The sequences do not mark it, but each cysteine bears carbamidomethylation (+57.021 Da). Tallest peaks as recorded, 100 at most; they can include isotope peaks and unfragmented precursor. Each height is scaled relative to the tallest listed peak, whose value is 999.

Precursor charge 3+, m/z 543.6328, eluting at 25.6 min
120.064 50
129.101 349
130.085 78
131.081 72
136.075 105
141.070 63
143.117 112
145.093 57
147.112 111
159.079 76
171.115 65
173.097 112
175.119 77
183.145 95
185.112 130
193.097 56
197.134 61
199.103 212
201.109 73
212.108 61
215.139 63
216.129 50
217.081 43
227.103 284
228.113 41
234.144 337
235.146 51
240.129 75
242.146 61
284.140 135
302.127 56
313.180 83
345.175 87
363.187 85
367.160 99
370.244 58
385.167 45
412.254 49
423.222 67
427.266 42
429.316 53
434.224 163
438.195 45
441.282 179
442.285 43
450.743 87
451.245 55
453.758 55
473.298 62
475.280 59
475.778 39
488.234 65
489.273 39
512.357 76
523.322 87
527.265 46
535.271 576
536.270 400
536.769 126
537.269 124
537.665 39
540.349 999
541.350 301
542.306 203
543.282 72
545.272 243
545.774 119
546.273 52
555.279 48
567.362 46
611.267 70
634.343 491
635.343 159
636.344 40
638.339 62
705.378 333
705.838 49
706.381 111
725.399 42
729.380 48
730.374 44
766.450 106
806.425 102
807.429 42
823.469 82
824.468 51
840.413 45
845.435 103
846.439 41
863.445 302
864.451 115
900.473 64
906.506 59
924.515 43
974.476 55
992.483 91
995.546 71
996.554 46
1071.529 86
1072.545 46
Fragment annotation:
ion	m/z
y1-H2O+	129.101
y1-NH3+	130.085
y1+	147.112
internal ES	217.081
internal PE	227.103
y2+	234.144
y2+ isotope	235.146
y3-H2O+	345.175
y3+	363.187
b3+	370.244
internal QLAV	412.254
y9-H2O++	423.222
y4+	434.224
b4+	441.282
b4+ isotope	442.285
b9-H2O++	453.758
y10-NH3++	488.234
b10-H2O++	489.273
a5+	512.357
b5-NH3+	523.322
y5+	535.271
y5+ isotope	536.270
y5+ 2nd isotope	537.269
b5+	540.349
b5+ isotope	541.350
y11++	545.272
y11++ isotope	545.774
y11++ 2nd isotope	546.273
internal PEGTAV	555.279
y6+	634.343
y6+ isotope	635.343
y6+ 2nd isotope	636.344
y7+	705.378
y7+ isotope	706.381
b7+	766.450
y8+	806.425
y8+ isotope	807.429
b8+	823.469
b8+ isotope	824.468
y9-H2O+	845.435
y9-H2O+ isotope	846.439
y9+	863.445
y9+ isotope	864.451
b9-H2O+	906.506
b9+	924.515
y10-H2O+	974.476
y10+	992.483
b10+	995.546
b10+ isotope	996.554
y11-H2O+	1071.529
Potential peptides:
  KQLAVPEGTAVTAESK (99%)
Formula: C70H121N19O25; Theoretical neutral mass: 1627.8781 Da; Error: -0.9 ppm; Intensity explained: 68%; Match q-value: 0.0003; Neutral mass: 1627.877 Da

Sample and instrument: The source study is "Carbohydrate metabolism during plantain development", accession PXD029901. Sample source (organism): Musa AAB Group. Protease used: trypsin. Mass spectrometer: Q Exactive.